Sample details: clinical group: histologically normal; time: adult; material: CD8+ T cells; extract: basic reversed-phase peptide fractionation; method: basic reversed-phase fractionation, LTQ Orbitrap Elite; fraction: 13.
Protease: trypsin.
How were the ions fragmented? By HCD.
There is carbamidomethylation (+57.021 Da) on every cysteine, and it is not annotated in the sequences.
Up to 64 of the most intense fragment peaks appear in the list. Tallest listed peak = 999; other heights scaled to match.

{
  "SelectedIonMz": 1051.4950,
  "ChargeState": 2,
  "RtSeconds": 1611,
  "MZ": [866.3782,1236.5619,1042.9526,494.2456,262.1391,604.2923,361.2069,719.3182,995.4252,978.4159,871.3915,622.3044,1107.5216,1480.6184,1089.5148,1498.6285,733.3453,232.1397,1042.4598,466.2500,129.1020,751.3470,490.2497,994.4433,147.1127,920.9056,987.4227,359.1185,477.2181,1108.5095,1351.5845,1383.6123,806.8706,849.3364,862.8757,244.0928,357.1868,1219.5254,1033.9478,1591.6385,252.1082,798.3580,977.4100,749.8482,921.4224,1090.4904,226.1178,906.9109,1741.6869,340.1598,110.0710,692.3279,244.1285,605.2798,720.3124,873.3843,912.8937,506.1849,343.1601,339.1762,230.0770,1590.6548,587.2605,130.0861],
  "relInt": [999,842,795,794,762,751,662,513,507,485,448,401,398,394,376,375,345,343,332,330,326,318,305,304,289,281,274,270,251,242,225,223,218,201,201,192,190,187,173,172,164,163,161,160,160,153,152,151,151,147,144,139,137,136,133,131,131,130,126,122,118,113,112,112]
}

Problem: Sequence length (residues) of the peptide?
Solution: Residues: 17.

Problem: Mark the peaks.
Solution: 110.07 is immonium H | 129.10 is y1-H2O | 130.09 is y1-NH3 | 147.11 is y1 | 226.12 is b2-NH3 | 230.08 is int. DN | 244.09 is int. NE | 244.13 is y2-H2O | 252.11 is int. NH | 262.14 is y2 | 339.18 is b3-H2O | 340.16 is b3-NH3 | 343.16 is int. NEV | 357.19 is b3 | 359.12 is int. DNE | 361.21 is y3 | 466.25 is a4 | 477.22 is b4-NH3 | 490.25 is y4 | 494.25 is b4 | 506.18 is int. EFDN | 587.26 is y5-NH3 | 604.29 is y5 | 605.28 is b5-NH3 | 622.30 is b5 | 692.33 is b11++ | 719.32 is y6 | 749.85 is b12++ | 751.35 is b6 | 798.36 is b13-NH3++ | 806.87 is b13++ | 862.88 is b14-NH3++ | 866.38 is b7 | 871.39 is b14++ | 921.42 is y15-H2O++ | 977.41 is y8-H2O | 995.43 is y8 | 1108.51 is y9

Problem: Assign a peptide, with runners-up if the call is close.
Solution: KNNHQEDKIEFDNEVDK [very strong]

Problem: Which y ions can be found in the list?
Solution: y1, y2, y3, y4, y5, y6, y8 and y9.

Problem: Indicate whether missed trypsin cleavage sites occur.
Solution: The count is 2, after K1 and K8.

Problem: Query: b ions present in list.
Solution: b3, b4, b5, b6, b7, b11, b12, b13 and b14.

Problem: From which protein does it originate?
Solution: Receptor-type tyrosine-protein phosphatase C (PTPRC, P08575), residues 1238 to 1254.